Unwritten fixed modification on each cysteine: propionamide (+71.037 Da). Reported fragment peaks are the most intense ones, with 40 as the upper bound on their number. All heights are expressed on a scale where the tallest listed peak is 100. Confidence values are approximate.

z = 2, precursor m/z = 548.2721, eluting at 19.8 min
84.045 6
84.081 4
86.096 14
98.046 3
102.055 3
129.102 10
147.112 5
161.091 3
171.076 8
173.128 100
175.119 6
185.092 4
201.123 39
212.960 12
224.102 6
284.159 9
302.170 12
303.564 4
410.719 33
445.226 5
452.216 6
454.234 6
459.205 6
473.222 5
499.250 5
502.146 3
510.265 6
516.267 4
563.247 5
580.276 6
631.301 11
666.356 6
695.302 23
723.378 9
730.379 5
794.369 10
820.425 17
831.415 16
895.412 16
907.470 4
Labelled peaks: 147.112 = y1+, 452.216 = y4+, 580.276 = y5+, 695.302 = y6+, 794.369 = y7+, 895.412 = y8+, 201.123 = b2+, 302.170 = b3+, 516.267 = b5+, 129.102 = y1-H2O+, 563.247 = y5-NH3+, 631.301 = y6-CH4SO+, 831.415 = y8-CH4SO+, 284.159 = b3-H2O+, 173.128 = a2+, 84.045 = immonium Q-NH3, 84.081 = immonium K-NH3, 86.096 = immonium L/I
Candidate sequences: {"SLTVDQGTM[Oxidation]K": "secure"}
Formula: C44H78N12O18S | Bond coverage: 6 of 9 | Protein match: Hydroxyacylglutathione hydrolase, mitochondrial (HAGH, Q3B7M2) | Position in protein: 41-50 | Taxon: Bos taurus | Measured neutral mass: 1094.530 Da | Order taken from the database: S1-L2, G7-M9

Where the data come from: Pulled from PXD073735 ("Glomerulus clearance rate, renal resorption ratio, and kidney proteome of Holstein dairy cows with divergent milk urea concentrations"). Organism: Bos taurus. Sample details: strain: German Holstein; material: kidney cortex and medulla; medium: total mixed ration, 15% crude protein. Proteolytic enzyme: trypsin. Spectrometer: Q Exactive HF.